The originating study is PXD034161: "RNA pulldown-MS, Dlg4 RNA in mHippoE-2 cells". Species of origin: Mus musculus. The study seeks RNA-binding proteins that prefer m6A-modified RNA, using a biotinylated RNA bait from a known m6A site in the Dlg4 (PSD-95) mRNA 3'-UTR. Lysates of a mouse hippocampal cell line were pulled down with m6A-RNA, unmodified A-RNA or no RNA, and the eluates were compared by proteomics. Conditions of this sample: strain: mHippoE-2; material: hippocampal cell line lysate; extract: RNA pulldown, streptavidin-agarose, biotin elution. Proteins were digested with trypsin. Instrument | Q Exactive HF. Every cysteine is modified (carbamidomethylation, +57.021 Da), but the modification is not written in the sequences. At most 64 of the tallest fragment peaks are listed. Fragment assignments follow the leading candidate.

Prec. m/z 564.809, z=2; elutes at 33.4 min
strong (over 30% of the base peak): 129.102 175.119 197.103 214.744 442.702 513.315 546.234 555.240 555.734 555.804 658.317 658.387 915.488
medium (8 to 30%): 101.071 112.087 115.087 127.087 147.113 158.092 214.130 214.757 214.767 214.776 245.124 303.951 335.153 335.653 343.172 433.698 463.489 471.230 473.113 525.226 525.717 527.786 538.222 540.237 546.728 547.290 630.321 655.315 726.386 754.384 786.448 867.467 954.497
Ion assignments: 101.071 Imm-Q, 112.087 Imm-R-NH3, 158.092 y1-NH3, 175.119 y1, 197.103 b2-NH3, 214.130 b2, 245.124 y2-NH3, 343.172 b3, 471.230 b4, 527.786 y9-NH3 2+, 555.804 p-H2O 2+, 655.315 b6, 658.387 y6, 726.386 a7, 754.384 b7, 786.448 y7, 867.467 b8, 915.488 y8, 954.497 b9
Assignment: GREQPSVLSR
Reliability: confident
Calculated monoisotopic mass: 1127.6047 Da
Matched intensity: 47%
Backbone bonds with an ion: 7 of 9
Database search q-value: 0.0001
Order taken from the database: G1-R2, P5-S6